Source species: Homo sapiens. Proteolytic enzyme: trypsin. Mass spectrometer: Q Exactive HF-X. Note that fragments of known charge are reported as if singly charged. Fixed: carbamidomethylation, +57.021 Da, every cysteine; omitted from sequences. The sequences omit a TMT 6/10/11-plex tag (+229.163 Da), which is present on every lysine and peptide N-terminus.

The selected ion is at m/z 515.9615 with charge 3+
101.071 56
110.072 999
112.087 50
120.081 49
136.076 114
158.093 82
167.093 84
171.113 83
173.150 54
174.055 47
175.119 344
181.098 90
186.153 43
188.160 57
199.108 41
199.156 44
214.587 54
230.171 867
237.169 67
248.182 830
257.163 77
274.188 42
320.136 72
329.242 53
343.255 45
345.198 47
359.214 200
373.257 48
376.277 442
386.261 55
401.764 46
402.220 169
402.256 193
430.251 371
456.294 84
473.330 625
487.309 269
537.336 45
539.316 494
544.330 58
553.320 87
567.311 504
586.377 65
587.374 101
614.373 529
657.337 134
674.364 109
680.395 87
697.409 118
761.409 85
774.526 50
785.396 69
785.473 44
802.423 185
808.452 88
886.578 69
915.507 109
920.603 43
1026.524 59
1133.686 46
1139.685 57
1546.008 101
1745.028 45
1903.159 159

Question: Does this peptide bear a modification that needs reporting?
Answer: Yes, it carries oxidation on M5.

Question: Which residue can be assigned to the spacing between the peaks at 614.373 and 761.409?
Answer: The gap comes to 147.036. The residue that fits is methionine (M) with oxidation, residue mass 147.035.

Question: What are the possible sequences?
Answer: DGIVM[Oxidation]PTNPK
Match confidence: 99%

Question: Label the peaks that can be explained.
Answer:
230.171 tag ion
237.169 y2^2
345.198 b1
376.277 y1
402.220 b2
473.330 y2
487.309 a3
586.377 a4
587.374 y3
614.373 b4
697.409 b5-CH4SO
761.409 b5
785.473 y5

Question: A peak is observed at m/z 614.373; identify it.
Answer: The peak at m/z 614.373 is the ion b4, which here means the first 4 residues (DGIV), charge 1+.